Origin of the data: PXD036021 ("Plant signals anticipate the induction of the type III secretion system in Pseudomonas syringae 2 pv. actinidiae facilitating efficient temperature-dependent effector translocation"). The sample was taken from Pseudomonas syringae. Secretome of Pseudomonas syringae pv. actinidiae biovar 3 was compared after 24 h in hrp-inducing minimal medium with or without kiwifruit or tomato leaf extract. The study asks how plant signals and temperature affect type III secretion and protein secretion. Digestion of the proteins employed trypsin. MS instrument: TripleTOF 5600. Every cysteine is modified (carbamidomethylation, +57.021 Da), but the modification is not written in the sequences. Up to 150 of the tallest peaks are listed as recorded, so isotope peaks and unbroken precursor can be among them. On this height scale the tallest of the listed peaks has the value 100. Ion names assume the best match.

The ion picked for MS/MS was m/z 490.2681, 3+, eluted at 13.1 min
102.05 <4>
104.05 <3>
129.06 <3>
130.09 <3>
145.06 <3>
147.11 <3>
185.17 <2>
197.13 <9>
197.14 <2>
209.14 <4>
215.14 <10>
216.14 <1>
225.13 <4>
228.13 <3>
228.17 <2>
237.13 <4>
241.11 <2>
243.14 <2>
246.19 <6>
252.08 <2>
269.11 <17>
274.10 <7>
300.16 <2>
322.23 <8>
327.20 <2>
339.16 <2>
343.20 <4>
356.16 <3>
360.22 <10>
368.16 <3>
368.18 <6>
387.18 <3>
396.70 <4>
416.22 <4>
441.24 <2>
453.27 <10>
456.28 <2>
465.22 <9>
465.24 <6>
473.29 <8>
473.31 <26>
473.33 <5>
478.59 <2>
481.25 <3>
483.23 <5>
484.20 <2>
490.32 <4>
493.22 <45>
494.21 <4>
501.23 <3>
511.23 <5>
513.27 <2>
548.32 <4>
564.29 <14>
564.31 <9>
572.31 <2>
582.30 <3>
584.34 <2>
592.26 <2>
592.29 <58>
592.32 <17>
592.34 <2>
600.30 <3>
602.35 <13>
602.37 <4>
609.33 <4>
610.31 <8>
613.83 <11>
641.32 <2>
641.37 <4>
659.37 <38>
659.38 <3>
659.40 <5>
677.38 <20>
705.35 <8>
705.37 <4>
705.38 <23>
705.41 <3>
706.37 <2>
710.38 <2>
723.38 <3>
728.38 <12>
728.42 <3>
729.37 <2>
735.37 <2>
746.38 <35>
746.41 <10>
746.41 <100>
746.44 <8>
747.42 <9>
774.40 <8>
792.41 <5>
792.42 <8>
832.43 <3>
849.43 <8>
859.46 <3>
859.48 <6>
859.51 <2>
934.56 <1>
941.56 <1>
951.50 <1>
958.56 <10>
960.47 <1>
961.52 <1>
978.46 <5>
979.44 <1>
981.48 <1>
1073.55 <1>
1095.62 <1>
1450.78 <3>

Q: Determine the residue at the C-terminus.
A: K, that is, lysine.

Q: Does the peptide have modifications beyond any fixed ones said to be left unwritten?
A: No.

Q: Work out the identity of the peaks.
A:
* 147.11 = y1
* 246.19 = y2
* 360.22 = y3
* 473.31 = y4
* 602.35 = y5
* 659.38 = y6
* 746.41 = y7
* 859.48 = y8
* 958.56 = y9
* 1095.62 = y10
* 548.32 = y10²⁺
* 613.83 = y11²⁺
* 243.14 = b2
* 511.23 = b4
* 610.31 = b5
* 723.38 = b6
* 130.09 = y1-NH3
* 343.20 = y3-NH3
* 456.28 = y4-NH3
* 584.34 = y5-H2O
* 641.37 = y6-H2O
* 728.38 = y7-H2O
* 729.37 = y7-NH3
* 225.13 = b2-H2O
* 356.16 = b3-H2O
* 493.22 = b4-H2O
* 592.29 = b5-H2O
* 705.37 = b6-H2O
* 792.41 = b7-H2O
* 849.43 = b8-H2O
* 978.46 = b9-H2O
* 102.05 = a1
* 215.14 = a2
* 327.20 = int LNV
* 104.05 = Imm-M
* 216.14 = a2+i

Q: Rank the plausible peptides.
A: EIMHVISGELNVK
Est. probability: 0.99

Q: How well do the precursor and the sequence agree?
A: Referenced to the computed m/z of 490.2658, the error is +4.7 ppm.

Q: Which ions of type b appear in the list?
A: b2, b4, b5 and b6.

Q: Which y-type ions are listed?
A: y1, y2, y3, y4, y5, y6, y7, y8, y9, y10 and y11.